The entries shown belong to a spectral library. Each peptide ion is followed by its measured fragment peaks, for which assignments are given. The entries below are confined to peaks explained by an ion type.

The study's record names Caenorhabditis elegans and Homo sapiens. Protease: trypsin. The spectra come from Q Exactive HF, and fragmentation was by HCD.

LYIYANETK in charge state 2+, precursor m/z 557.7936
84.05,6 (imm(E-H2O));
84.08,11 (imm(K-NH3));
86.10,90 (imm(L/I));
87.06,4 (imm(N));
102.06,5 (imm(E));
129.10,23 (y1-H2O);
130.09,9 (y1-NH3);
136.08,100 (imm(Y));
147.11,19 (y1);
158.09,3 (int. AN-CO);
186.09,3 (int. AN);
207.11,7 (int. YA-CO);
235.11,4 (int. YA);
244.09,9 (int. NE);
248.16,18 (y2);
249.16,96 (a2);
277.15,43 (b2);
315.13,6 (int. ANE);
345.14,4 (int. NET);
348.19,4 (int. IYA);
349.15,5 (int. YAN);
359.19,7 (y3-H2O);
377.20,5 (y3);
474.22,4 (y4-NH3);
478.20,5 (int. YANE);
491.25,10 (y4);
562.29,19 (y5);
725.35,32 (y6);
838.43,21 (y7);
1001.49,4 (y8)
How sure: near certain